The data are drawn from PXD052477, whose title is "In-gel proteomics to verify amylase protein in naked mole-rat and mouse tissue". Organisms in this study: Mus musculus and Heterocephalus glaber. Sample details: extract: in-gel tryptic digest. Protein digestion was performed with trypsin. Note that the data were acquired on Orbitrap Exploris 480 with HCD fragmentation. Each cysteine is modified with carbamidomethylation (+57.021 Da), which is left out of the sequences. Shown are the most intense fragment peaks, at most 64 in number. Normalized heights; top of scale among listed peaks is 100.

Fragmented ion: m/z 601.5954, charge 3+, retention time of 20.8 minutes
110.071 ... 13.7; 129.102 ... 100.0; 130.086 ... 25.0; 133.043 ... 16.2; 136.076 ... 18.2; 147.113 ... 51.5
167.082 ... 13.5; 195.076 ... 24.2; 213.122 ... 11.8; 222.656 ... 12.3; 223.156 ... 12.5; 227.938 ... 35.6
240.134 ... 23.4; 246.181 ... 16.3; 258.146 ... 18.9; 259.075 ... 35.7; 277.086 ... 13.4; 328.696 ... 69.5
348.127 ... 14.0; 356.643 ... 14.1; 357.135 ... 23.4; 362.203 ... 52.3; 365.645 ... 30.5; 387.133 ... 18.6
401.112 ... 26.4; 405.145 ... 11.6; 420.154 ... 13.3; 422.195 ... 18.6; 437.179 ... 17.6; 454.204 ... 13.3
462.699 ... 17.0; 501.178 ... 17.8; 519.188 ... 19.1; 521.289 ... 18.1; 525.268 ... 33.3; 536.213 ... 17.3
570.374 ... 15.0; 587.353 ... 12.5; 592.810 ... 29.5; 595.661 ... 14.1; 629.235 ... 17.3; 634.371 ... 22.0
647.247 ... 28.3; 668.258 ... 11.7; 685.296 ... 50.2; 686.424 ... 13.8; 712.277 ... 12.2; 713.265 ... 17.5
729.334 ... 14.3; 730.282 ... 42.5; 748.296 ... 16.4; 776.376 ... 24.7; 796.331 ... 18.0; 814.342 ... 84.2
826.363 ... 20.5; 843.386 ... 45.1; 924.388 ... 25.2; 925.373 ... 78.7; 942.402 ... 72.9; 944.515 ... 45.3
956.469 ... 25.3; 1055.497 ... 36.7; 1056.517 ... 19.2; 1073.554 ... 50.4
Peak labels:
y1-H2O: 129.10
y6: 814.34
y7-NH3: 925.37
y7: 942.40
y3: 362.20
y1: 147.11
y5: 685.30
b6-H2O: 730.28
b2-H2O: 259.08
y4: 525.27
b5: 647.25
y7-H2O: 924.39
y1-NH3: 130.09
b4: 519.19
y2-NH3: 258.15
b3-H2O: 387.13
imm(Y): 136.08
y6-H2O: 796.33
b4-H2O: 501.18
b5-H2O: 629.24
y7-H2O²⁺: 462.70
b6: 748.30
imm(C(cam)): 133.04
b2: 277.09
b3: 405.15
Top hit: EM[Oxidation]QNQTLQECYSQK
Confidence: confident, 99%
Also possible: -
Mods: oxidation on M2
Monoisotopic mass: 1801.7611 Da
Matched intensity: 50%
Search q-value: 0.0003
Neutral mass: 1801.764 Da
Residues the ladder does not order: E1-M2, S12-Q13
Looks chimeric with: KEEEVNNLVK (2+), giving y2 246.18, y5 587.35, y6 686.42, b7 843.39, b8 956.47, y9 1073.55